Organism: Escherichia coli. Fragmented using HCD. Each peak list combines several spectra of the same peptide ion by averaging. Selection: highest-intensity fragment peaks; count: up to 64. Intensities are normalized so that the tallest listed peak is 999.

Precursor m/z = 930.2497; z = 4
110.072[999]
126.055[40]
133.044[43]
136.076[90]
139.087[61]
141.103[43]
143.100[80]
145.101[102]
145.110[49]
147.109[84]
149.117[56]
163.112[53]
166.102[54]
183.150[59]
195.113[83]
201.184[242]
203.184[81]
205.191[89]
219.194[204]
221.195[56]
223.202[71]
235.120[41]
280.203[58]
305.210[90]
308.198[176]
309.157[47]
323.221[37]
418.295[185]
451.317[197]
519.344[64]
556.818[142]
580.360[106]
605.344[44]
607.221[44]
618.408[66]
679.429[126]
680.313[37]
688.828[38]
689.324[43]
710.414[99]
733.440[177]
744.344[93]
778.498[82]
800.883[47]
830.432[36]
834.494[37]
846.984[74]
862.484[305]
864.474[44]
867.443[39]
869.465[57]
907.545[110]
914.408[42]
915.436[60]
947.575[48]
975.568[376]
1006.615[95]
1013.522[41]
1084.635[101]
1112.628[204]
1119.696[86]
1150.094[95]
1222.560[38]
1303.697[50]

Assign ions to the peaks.
110.072: imm(H)
975.568: b6
862.484: b5
1112.628: b7
451.317: y1
418.295: b1
733.440: b4
308.198: internal-PPI
556.818: b7++
679.429: y3
907.545: y5
580.360: y2
1084.635: a7
710.414: b10++
1006.615: y6
1150.094: y17++
305.210: whole tag
136.076: imm(Y)
1119.696: y7
195.113: internal-PP
778.498: y4
846.984: y12++
618.408: b3
519.344: b2
869.465: y20+++
1303.697: y20++
947.575: a6
309.157: internal-PPN
605.344: b8++
607.221: internal-PGYEC[+57.0215]
133.044: imm(C(cam))
1013.522: b15++
235.120: internal-HP
834.494: a5

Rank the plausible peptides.
  [+304.2054]-LTVDELHPPIPGYEC[+57.0215]PPNHQLVEVVEK[+304.2054]: confident, 99%

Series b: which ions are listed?
b1, b2, b3, b4, b5, b6, b7, b8, b10 and b15.